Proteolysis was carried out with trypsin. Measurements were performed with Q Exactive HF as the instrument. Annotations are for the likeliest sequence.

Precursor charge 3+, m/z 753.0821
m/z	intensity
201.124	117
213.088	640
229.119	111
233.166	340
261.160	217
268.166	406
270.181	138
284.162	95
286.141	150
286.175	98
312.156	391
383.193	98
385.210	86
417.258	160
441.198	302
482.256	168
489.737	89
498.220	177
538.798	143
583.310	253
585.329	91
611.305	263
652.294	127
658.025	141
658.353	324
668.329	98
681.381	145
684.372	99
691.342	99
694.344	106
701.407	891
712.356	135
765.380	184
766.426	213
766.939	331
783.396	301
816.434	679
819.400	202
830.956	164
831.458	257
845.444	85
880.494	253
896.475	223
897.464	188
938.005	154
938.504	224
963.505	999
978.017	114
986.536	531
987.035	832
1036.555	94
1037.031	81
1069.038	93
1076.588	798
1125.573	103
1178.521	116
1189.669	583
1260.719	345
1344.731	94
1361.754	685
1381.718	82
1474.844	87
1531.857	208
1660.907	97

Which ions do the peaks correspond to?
{"417.258": "y3", "701.407": "y6", "816.434": "y7", "963.505": "y8", "482.256": "y8++", "1076.588": "y9", "538.798": "y9++", "1189.669": "y10", "1260.719": "y11", "1361.754": "y12", "681.381": "y12++", "1474.844": "y13", "1531.857": "y14", "766.426": "y14++", "1660.907": "y15", "830.956": "y15++", "880.494": "y16++", "938.005": "y17++", "986.536": "y18++", "658.025": "y18+++", "286.175": "b3", "783.396": "b8", "896.475": "b9", "684.372": "y6-NH3", "1344.731": "y12-NH3", "978.017": "y18-NH3++", "268.166": "b3-H2O", "765.380": "b8-H2O", "201.124": "internal VE-CO", "213.088": "internal PD", "229.119": "internal VE", "233.166": "internal LF-CO", "261.160": "internal LF", "284.162": "internal SVP", "286.141": "internal VEG", "312.156": "internal VPD", "441.198": "internal PDVE", "498.220": "internal PDVEG", "611.305": "internal PDVEGI", "658.353": "y18+++ M+1", "831.458": "y15++ M+1", "938.504": "y17++ M+1", "987.035": "y18++ M+1"}

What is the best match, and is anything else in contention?
- VSVPDVEGITALLFDGNINKR (confidence 99%)